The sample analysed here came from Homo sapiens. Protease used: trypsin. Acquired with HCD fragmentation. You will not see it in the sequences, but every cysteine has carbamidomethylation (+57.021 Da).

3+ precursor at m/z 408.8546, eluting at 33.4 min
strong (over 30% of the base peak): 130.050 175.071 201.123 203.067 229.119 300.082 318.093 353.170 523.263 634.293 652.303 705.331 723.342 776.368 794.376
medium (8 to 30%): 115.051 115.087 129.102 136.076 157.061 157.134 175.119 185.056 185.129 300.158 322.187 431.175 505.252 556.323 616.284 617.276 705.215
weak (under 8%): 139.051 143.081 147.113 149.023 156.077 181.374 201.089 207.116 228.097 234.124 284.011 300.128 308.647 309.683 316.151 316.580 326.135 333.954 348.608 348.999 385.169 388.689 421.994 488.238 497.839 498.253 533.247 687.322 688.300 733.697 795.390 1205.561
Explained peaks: 175.119 y1; 322.187 y2; 523.263 y4; 652.303 y5; 723.342 y6; 794.376 y7; 203.067 b2; 318.093 b3; 431.175 b4; 505.252 y4-H2O; 634.293 y5-H2O; 705.331 y6-H2O; 353.170 y6-H2O 2+; 776.368 y7-H2O; 388.689 y7-H2O 2+; 185.056 b2-H2O; 300.082 b3-H2O; 175.071 a2; 115.087 int. AA-CO; 143.081 int. AA; 157.134 int. LA-CO; 185.129 int. LA; 201.089 int. AE; 201.123 int. DL-CO; 229.119 int. DL; 300.158 int. DLA; 316.151 int. SDL
Match: DSDLAAESNFR (99%)
PTMs: none | Mass error: +0.1 ppm | Bond coverage: 8 of 10 | Protein's organism: Homo sapiens | Order not fixed by the main ion series: D1-S2, S8-N9